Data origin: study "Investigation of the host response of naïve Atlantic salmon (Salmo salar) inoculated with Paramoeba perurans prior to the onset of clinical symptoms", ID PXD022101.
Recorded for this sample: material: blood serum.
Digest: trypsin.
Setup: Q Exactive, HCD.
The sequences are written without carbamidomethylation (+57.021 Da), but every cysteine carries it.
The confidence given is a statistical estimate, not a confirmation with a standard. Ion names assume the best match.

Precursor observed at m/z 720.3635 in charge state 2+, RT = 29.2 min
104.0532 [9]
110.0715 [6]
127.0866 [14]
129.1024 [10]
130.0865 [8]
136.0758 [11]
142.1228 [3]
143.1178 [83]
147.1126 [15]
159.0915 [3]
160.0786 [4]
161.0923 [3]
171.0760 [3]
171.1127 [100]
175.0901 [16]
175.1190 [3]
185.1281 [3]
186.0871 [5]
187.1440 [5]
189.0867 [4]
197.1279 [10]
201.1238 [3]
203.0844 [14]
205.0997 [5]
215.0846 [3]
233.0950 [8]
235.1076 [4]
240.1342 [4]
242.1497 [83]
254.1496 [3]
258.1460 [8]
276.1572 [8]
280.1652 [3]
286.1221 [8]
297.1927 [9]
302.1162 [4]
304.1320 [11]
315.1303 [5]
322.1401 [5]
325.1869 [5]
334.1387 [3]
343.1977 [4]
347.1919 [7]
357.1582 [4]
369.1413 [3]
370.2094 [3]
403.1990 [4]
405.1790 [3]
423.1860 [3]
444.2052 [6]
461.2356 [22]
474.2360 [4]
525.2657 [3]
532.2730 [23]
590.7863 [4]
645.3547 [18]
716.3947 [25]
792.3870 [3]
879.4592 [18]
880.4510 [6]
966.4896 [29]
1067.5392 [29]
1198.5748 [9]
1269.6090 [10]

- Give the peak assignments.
  m/z 171.1127: b2
m/z 242.1497: b3
m/z 143.1178: a2
m/z 966.4896: y9
m/z 1067.5392: y10
m/z 716.3947: y7
m/z 532.2730: y5
m/z 461.2356: y4
m/z 645.3547: y6
m/z 879.4592: y8
m/z 175.0901: int. AM-CO
m/z 147.1126: y1
m/z 203.0844: int. AM
m/z 304.1320: int. AMT
m/z 136.0758: imm Y
m/z 129.1024: y1-H2O
m/z 1269.6090: y12
m/z 1198.5748: y11
m/z 104.0532: imm M
m/z 286.1221: int. AMT-H2O
m/z 130.0865: y1-NH3
m/z 233.0950: int. MT
m/z 258.1460: y2-H2O
m/z 276.1572: y2
m/z 347.1919: y3
m/z 444.2052: y4-NH3
m/z 322.1401: int. SYA
m/z 186.0871: int. AN
m/z 205.0997: int. MT-CO
m/z 315.1303: int. NAE
m/z 590.7863: y11-H2O²⁺
m/z 403.1990: int. VAMT
m/z 235.1076: int. YA
m/z 474.2360: b5
m/z 189.0867: int. TS
m/z 370.2094: int. ALAN
m/z 161.0923: int. TS-CO
m/z 423.1860: int. TSYA
m/z 171.0760: int. TS-H2O
m/z 215.0846: int. MT-H2O
m/z 525.2657: y10-H2O²⁺
m/z 185.1281: int. AL

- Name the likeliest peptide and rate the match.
  AVAMTSYALANAEK
P(correct): 99%
Runners-up: -

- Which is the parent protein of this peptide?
  Complement C3 (LOC106595495, A0A1S3QRL5), residues 1189 to 1202 (other genes whose proteins hold it: 3).

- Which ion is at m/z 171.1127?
  That's b2 at m/z 171.1127, in other words the first 2 residues (AV), charge 1+.

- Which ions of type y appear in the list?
  y1, y2, y3, y4, y5, y6, y7, y8, y9, y10, y11 and y12.